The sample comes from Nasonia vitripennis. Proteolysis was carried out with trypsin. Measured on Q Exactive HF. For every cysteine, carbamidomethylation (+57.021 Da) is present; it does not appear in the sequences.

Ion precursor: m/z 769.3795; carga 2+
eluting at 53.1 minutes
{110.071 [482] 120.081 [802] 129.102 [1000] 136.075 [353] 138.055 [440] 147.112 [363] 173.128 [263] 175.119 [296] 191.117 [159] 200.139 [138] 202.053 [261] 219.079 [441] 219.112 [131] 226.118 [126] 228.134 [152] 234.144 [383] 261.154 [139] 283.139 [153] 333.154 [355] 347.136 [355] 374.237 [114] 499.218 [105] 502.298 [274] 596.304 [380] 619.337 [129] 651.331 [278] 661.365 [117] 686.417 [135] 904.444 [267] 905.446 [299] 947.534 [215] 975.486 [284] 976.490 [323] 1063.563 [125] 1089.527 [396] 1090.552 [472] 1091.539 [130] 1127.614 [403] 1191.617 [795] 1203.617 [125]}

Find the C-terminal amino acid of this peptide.
Lysine, symbol K.

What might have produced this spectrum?
AM(+15.99)QPM(+15.99)GGFAIQLNK
Confidence in the match: 0.99

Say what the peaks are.
120.08	F immonium
129.10	y1-H2O
147.11	y1
219.08	b2
261.15	y2
283.14	b3-CH4SO
333.15	int. GGFA
347.14	b3
374.24	y3
502.30	y4
596.30	y11++
686.42	y6
947.53	y9
1127.61	y11-CH4SO
1191.62	y11

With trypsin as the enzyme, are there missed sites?
It has none.

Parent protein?
AP complex subunit beta (A0A7M7IQT8), residues 739 to 752; number of other genes with the same peptide: 1.